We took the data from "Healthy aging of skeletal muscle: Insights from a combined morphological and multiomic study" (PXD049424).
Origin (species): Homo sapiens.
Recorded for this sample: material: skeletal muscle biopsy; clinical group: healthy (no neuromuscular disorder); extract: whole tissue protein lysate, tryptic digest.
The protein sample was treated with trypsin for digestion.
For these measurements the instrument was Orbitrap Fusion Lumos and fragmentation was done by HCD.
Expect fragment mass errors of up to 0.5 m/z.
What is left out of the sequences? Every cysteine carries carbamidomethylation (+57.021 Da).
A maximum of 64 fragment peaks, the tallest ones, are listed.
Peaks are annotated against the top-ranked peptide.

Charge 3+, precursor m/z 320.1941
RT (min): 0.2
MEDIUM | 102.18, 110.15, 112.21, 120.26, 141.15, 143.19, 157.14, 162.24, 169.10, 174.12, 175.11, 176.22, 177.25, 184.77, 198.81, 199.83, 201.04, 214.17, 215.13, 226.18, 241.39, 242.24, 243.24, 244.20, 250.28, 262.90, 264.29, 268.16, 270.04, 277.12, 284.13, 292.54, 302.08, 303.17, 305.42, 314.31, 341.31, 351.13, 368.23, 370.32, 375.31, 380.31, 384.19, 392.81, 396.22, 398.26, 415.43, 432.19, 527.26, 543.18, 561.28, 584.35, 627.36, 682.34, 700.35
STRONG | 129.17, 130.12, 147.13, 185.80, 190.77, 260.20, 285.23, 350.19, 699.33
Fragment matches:
y1 +K	147.13
y2 +L	260.20
y3 +D	375.31
y4 +G	432.19
y5 +E	561.28
b2 +RK	285.23
b2++	143.19
b3 +L	398.26
b3++	199.83
b4 +E	527.26
b4++	264.29
b5 +G	584.35
b6 +D	699.33
b6++	350.19
b3-H2O	380.31
b6-H2O++	341.31
a3	370.32
a1 or y1-H2O	129.17
b2-NH3 or y7+++	268.16
prec-H2O+++	314.31
b6 13C	700.35
Possible peptides:
- RKLEGDLK [0.85]
- something unlisted [0.15]
Mods: none
Share of listed intensity explained: 48%
Precursor neutral mass: 957.560 Da